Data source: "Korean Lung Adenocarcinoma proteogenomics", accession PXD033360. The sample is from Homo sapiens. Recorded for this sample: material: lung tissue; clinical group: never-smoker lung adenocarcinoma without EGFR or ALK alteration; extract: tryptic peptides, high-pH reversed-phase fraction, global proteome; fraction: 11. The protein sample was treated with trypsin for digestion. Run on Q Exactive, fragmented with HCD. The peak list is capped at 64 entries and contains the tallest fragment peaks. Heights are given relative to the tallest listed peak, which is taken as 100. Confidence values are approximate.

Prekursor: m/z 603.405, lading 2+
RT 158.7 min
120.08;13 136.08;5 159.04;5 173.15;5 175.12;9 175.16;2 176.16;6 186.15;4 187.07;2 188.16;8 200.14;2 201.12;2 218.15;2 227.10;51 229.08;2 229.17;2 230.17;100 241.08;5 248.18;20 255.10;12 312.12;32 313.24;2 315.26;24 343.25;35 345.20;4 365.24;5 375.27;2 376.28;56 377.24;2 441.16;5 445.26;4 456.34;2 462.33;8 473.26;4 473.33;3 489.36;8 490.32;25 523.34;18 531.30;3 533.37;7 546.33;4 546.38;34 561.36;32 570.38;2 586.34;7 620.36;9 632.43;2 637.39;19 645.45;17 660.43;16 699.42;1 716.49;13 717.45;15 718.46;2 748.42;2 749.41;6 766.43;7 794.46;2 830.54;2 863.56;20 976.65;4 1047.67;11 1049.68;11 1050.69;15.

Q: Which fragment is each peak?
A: 376.28 -> y1 +K[+229.1629] | 489.36 -> y2 +I | 546.38 -> y3 +G | 645.45 -> y4 +V | 716.49 -> y5 +A | 863.56 -> y6 +F | 343.25 -> b1 +[+229.1629]-L | 490.32 -> b2 +F | 561.36 -> b3 +A | 660.43 -> b4 +V | 717.45 -> b5 +G | 830.54 -> b6 +I | 315.26 -> a1 | 462.33 -> a2 | 533.37 -> a3 | 632.43 -> a4 | 120.08 -> Imm-F | 230.17 -> cleaved tag

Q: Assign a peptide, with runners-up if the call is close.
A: [+229.1629]-LFAVGIK[+229.1629]
P(correct): 0.99
Alternative assignments: none in contention

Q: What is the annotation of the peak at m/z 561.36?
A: m/z 561.36 is b3: the first 3 residues (LFA), charge 1+.

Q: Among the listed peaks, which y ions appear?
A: y1, y2, y3, y4, y5 and y6.

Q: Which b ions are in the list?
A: b1, b2, b3, b4, b5 and b6.